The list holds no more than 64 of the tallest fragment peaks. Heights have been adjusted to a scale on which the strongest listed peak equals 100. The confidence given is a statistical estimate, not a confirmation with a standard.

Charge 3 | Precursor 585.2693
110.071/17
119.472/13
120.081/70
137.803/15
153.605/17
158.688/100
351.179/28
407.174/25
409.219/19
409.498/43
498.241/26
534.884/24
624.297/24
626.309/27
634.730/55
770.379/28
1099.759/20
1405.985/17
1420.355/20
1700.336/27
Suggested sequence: HNVFQNDEFDVFSR
Probability: 90%
Other contenders: none close
Share of listed intensity explained: 35%
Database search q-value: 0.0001
Fragment matches: immonium F (120.081) | b3 (351.179) | y6 (770.379) | b5 (626.309) | b4 (498.241) | y3 (409.219) | immonium H (110.071)

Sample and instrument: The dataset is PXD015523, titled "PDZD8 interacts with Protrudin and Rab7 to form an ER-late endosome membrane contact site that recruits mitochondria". The biological source of the sample is Homo sapiens. The sample: strain: HCT116; material: cells; treatment: DSP crosslinking; extract: immunoprecipitation, on-bead tryptic digest. Proteins were cut into peptides with trypsin. Tandem mass spectra were obtained on Q Exactive Plus. Note that fragments of known charge are reported as if singly charged.